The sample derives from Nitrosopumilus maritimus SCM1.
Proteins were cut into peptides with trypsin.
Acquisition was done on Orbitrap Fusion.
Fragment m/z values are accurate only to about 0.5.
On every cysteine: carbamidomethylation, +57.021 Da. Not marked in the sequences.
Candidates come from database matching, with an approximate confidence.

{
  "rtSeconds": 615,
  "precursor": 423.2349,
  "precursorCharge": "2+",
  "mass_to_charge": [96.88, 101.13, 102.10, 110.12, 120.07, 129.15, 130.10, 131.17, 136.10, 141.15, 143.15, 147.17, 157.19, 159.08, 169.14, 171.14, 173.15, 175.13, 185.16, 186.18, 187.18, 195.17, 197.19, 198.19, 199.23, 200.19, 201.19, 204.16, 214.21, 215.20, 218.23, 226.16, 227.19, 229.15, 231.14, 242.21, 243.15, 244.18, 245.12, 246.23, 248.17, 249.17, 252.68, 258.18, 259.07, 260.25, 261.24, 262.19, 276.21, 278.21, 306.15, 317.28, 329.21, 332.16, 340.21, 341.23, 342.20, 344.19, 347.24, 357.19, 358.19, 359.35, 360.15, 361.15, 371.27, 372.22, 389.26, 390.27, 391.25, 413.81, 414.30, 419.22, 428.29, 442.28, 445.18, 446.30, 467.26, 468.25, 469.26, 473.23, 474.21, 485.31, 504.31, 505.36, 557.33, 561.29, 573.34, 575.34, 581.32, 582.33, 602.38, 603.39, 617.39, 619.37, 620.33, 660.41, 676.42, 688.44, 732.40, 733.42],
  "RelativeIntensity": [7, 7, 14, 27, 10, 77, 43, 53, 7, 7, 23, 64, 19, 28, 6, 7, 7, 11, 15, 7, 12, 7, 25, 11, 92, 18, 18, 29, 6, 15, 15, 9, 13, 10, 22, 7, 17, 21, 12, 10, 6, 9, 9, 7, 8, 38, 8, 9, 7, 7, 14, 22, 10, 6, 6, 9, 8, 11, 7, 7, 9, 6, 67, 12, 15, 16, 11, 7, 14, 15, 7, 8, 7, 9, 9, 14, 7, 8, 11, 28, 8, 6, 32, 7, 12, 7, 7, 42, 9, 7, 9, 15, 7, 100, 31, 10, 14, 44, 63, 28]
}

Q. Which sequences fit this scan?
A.
- IIDDEIK (high, 99%)

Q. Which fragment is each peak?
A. 619.37 -> y5 | 199.23 -> a2 | 129.15 -> y1-H2O | 147.17 -> y1 | 732.40 -> y6 | 260.25 -> y2 | 504.31 -> y4 | 620.33 -> y5 isotope | 733.42 -> y6 isotope | 372.22 -> y3-NH3 | 371.27 -> y3-H2O | 227.19 -> b2 | 389.26 -> y3 | 252.68 -> y4²⁺ | 505.36 -> y4 isotope | 414.30 -> precursor-H2O²⁺ | 242.21 -> y2-H2O

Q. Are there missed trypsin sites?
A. The peptide contains none.